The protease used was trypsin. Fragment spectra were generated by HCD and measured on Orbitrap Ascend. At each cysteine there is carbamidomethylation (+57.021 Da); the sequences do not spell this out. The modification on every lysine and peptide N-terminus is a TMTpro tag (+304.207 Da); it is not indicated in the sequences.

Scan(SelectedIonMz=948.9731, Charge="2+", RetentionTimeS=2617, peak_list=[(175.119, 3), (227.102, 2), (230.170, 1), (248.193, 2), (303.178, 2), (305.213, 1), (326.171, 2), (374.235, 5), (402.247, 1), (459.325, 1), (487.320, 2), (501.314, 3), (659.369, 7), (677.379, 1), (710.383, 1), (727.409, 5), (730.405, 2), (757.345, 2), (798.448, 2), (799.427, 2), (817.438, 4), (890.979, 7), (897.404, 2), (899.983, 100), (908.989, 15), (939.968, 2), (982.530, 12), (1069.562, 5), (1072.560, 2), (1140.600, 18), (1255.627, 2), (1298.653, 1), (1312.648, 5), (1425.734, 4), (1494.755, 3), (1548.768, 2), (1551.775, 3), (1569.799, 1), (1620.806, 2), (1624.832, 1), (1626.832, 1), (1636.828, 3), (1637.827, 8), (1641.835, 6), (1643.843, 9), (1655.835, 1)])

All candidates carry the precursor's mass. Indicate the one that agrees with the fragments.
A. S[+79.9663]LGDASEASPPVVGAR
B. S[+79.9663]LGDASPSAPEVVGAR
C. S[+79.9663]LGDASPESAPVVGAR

Select B (S[+79.9663]LGDASPSAPEVVGAR).

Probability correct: 99%
Marked peaks: 175.119 (y1); 303.178 (y3); 402.247 (y4); 501.314 (y5); 727.409 (y7); 798.448 (y8); 982.530 (y10); 1069.562 (y11); 1140.600 (y12); 1255.627 (y13); 1312.648 (y14); 1425.734 (y15); 757.345 (b4); 710.383 (y7-NH3); 487.320 (b2-H3PO4); 659.369 (b4-H3PO4); 730.405 (b5-H3PO4); 817.438 (b6-H3PO4); 897.404 (b6-H2O); 1072.560 (b9-H3PO4); 1298.653 (b11-H3PO4); 899.983 (p-H3PO4²⁺); 939.968 (p-H2O²⁺); 227.102 (internal-PE); 326.171 (internal-PEV); 305.213 (whole tag)